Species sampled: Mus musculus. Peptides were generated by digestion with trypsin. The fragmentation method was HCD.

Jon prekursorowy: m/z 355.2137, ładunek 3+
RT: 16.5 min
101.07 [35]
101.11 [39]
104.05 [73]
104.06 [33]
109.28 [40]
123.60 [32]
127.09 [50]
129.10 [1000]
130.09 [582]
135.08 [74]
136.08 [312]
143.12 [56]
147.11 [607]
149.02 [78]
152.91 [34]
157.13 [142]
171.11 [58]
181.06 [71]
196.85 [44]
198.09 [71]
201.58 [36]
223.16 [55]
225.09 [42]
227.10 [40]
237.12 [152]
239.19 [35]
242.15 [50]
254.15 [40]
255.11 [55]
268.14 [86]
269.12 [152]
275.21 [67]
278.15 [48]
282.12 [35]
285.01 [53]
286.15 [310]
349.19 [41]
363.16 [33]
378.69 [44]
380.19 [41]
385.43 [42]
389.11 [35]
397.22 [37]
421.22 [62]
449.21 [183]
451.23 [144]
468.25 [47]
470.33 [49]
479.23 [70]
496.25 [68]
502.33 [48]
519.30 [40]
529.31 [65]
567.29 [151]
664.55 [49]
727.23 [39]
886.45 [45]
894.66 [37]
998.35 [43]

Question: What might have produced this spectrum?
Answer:
1. ERYLGGIKK 0.99

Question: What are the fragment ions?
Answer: {"y1-H2O+": 129.10, "y1+": 147.11, "y1-NH3+": 130.09, "imm. Y": 136.08, "b2+": 286.15, "b3+": 449.21, "b2-NH3+": 269.12, "b2-H2O+": 268.14, "y2+": 275.21, "a3+": 421.22, "int(LG)": 171.11, "int(LG-CO)": 143.12, "y4++": 223.16, "y5+": 502.33, "imm. K": 101.11}